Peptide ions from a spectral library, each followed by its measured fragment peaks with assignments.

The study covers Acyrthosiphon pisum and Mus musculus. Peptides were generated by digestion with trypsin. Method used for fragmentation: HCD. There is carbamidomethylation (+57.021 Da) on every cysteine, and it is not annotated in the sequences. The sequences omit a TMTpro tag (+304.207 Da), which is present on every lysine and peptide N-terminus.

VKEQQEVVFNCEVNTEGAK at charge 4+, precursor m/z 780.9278
110.071 82
120.081 159 imm. F
178.053 62
216.098 89 internal NT
230.170 91
290.081 62 internal CE
305.215 58 intact tag
450.935 90
451.320 405 y1
483.318 56 b3++
522.358 162 y2
547.347 102 b4++
555.345 89
579.379 625 y3
611.377 145 b5++
628.863 101
629.364 103
657.361 118
661.901 51
675.397 84
675.898 669 b6++
678.397 78
678.898 84
690.412 61 y4-H2O
708.422 250 y4
711.435 91
724.931 129
725.432 990 b7++
727.931 52
728.432 70
774.465 121
774.966 999 b8++
809.470 118 y5
848.501 276 b9++
905.521 229 b10++
906.491 67
923.514 152 y6
940.034 58
1004.557 63
1050.060 154 b12++
Confidence in the match: 0.99